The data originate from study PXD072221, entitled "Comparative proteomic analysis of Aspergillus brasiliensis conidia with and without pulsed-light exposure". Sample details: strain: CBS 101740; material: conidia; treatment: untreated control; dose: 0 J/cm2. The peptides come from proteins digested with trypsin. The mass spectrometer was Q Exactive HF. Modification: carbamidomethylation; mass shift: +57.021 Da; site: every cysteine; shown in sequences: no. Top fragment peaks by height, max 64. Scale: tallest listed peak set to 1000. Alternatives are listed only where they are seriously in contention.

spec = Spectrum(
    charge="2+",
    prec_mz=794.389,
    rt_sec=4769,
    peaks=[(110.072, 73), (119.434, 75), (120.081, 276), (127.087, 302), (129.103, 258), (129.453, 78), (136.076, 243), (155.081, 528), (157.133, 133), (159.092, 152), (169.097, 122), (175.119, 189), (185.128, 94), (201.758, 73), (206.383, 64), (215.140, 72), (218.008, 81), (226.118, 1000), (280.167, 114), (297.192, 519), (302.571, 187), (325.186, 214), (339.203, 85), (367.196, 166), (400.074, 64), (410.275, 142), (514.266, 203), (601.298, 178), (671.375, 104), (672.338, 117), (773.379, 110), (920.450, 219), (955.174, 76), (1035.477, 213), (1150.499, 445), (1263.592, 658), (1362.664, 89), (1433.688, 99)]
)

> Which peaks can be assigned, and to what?
367.196: y3 +GYK
514.266: y4 +F
601.298: y5 +S
672.338: y6 +A
773.379: y7 +T
920.450: y8 +F
1035.477: y9 +D
1150.499: y10 +D
1263.592: y11 +L
1362.664: y12 +V
1433.688: y13 +A
155.081: b2 +GP
226.118: b3 +A
325.186: b4 +V
129.103: y1-H2O
127.087: a2
297.192: a4
169.097: int PA
120.081: Imm-F
136.076: Imm-Y

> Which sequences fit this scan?
GPAVLDDFTASFGYK
Probability: 99%

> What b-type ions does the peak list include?
b2, b3 and b4.

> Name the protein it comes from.
Glucose-6-phosphate 1-dehydrogenase (ASPBRDRAFT_37954, A0A1L9UVB2), residues 462 to 476.

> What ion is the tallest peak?
The peak at m/z 226.118 is the ion b3, which here means the first 3 residues (GPA), charge 1+.

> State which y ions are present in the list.
y3, y4, y5, y6, y7, y8, y9, y10, y11, y12 and y13.